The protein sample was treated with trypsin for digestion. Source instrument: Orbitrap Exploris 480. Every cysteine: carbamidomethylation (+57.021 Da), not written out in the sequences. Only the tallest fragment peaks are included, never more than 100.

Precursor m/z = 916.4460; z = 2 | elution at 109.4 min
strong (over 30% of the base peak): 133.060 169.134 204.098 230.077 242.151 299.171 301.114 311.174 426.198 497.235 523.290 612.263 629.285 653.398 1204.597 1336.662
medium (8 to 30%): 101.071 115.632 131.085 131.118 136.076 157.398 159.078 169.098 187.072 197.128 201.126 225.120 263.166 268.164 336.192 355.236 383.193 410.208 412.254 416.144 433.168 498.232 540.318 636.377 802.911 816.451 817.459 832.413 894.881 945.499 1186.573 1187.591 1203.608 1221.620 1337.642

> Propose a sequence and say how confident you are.
* LQLGQLYESGNPVNDAN (secure)

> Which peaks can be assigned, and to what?
101.071 immonium Q
133.060 y1
136.076 immonium Y
169.134 int(PV-CO)
187.072 y2-NH3
197.128 int(PV)
204.098 y2
225.120 b2-NH3
230.077 int(ND)
242.151 b2
299.171 int(QLG)
301.114 y3-H2O
311.174 int(NPV)
355.236 b3
412.254 b4
416.144 y4-NH3
426.198 int(PVND)
433.168 y4
497.235 int(PVNDA)
523.290 b5-NH3
540.318 b5
612.263 y6-NH3
629.285 y6
636.377 b6-NH3
653.398 b6
816.451 b7
945.499 b8
1186.573 b11-NH3
1203.608 b11